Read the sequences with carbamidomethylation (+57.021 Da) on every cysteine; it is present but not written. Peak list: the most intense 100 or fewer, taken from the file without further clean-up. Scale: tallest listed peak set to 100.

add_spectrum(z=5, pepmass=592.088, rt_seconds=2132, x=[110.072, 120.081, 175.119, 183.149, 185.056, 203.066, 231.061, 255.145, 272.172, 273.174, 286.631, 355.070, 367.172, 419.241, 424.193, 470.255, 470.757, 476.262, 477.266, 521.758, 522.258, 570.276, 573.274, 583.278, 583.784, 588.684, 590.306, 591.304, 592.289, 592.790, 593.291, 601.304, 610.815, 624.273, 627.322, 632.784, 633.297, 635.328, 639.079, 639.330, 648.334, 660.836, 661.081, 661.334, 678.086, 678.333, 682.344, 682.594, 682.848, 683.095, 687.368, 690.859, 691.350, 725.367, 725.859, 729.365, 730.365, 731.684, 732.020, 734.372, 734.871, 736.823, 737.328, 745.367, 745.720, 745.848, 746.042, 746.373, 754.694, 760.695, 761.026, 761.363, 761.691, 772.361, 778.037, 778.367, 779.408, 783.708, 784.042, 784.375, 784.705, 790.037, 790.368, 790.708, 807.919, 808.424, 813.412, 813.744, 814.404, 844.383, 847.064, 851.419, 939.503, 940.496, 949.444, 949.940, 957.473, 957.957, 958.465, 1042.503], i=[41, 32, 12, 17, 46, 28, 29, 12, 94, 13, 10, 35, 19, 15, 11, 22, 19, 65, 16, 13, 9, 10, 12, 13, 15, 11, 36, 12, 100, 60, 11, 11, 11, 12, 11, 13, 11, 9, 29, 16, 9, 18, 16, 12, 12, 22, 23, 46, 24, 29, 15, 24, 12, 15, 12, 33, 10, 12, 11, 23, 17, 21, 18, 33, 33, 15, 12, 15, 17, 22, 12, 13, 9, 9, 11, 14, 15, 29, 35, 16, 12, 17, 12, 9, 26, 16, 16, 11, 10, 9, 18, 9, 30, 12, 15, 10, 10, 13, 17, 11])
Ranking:
#1 DDSSNGFPRTQHGPSPTVHPIQSPQNR (90%)
Modified residues: none
Share of listed intensity explained: 25%
Backbone bonds with an ion: 10 of 26
Protein match: Cytosolic arginine sensor for mTORC1 subunit 1 (CASTOR1, Q8WTX7)
Taxon: Homo sapiens
Assigned peaks: y1 175.119, y5 601.304, y6 729.365, y8 939.503, y8^2 470.255, y12^2 687.368, y14^2 779.408, y15^2 807.919, y17^3 627.322, y22^3 813.412, b2 231.061, a2 203.066, precursor-NH3^5 588.684, internal TQH 367.172, internal TQHG 424.193, internal HPIQ 476.262, imm H 110.072, imm F 120.081, y8^2+i 470.757, internal HPIQ+i 477.266, y6+i 730.365, y15^2+i 808.424, y22^3+i 813.744

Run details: The sample was taken from Homo sapiens. Digestion enzyme: trypsin. Fragmentation mode: HCD.